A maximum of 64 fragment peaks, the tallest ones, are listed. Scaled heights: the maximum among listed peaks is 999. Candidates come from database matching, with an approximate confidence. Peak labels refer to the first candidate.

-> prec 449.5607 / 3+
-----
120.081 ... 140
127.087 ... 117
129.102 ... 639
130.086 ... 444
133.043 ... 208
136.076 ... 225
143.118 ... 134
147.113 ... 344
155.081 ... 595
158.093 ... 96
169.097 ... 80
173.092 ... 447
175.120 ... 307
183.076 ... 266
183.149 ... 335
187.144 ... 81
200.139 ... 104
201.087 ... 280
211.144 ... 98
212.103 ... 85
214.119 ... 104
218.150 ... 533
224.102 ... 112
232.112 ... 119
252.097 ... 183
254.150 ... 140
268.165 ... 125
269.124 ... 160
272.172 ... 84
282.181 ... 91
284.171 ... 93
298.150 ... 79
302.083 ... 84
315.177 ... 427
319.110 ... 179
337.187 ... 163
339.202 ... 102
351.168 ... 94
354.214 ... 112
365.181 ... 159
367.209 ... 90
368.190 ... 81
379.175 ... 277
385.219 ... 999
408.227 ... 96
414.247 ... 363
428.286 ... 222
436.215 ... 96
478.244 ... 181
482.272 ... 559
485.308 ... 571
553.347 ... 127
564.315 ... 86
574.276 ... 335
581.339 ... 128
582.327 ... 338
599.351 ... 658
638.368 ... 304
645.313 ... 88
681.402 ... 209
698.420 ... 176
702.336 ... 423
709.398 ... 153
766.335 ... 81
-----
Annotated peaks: {"175.12": "y1 +R", "379.18": "y3 +GM(ox)", "478.24": "y4 +V", "766.34": "y7 +GAC(cam)", "385.22": "b3 +RID", "482.27": "b4 +P", "581.34": "b5 +V", "638.37": "b6 +G", "709.40": "b7 +A", "158.09": "y1-NH3", "315.18": "y3-CH4SO", "414.25": "y4-CH4SO", "574.28": "y5-CH4SO", "645.31": "y6-CH4SO", "702.34": "y7-CH4SO", "127.09": "b2-NH3++", "367.21": "b3-H2O", "368.19": "b3-NH3", "564.32": "b5-NH3", "553.35": "a5", "681.40": "a7", "254.15": "internal-PVG", "133.04": "imm C(cam)"}
Assignment: RIDPVGAC(cam)VGM(ox)R (0.99)
Backbone bonds with an ion: 8 of 11 | Source protein: Transcription termination/antitermination protein NusA (nusA, B4F2B8) | Position in protein: 244-255 | Protein's organism: Proteus mirabilis | Observed mass: 1345.660 Da | Order not shown by the fragments: R1-D3, G10-M11

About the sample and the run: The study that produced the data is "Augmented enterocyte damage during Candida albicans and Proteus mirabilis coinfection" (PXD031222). Species listed for the study: Candida albicans and Proteus mirabilis HI4320. Recorded for this sample: strain: HI4320; medium: KBM cell culture medium; treatment: none (unconditioned medium); time: 5 h. Digestion was done with trypsin. The instrument in this experiment was Q Exactive HF.